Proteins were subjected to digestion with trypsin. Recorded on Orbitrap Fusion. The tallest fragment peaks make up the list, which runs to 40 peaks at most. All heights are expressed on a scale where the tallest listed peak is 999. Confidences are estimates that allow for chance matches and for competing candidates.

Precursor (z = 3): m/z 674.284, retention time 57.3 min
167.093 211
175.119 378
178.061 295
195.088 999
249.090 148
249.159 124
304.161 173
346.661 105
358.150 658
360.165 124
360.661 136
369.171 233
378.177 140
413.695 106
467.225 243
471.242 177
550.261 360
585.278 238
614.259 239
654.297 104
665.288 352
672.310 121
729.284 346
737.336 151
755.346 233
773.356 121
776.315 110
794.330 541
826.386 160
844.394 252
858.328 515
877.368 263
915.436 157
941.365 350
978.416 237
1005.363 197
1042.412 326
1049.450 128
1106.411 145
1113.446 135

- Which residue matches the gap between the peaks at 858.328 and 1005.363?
  The gap is 147.035, which matches methionine (M) with oxidation, residue mass 147.035.

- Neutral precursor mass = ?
  2019.830 Da [(m/z − 1.00728) × 3].

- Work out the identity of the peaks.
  {"175.119": "y1", "304.161": "y2", "467.225": "y3", "614.259": "y4", "729.284": "y5", "858.328": "y6", "1005.363": "y7", "1106.411": "y8", "195.088": "b2", "358.150": "b3", "585.278": "b5", "672.310": "b6", "773.356": "b7", "844.394": "b8", "915.436": "b9", "550.261": "y4-64", "665.288": "y5-64", "794.330": "y6-64", "941.365": "y7-64", "1042.412": "y8-64", "1113.446": "y9-64", "654.297": "b6-18", "755.346": "b7-18", "378.177": "b7-18^2+", "826.386": "b8-18", "413.695": "b8-18^2+", "167.093": "a2", "249.090": "internal TM(+15.99)"}

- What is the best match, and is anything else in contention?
  #1 GHYLNSTAATM(+15.99)EDM(+15.99)YER, probability 99%

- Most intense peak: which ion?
  m/z 195.088: b2, the first 2 residues (GH), charge 1+.

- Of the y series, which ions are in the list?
  y1, y2, y3, y4, y5, y6, y7 and y8.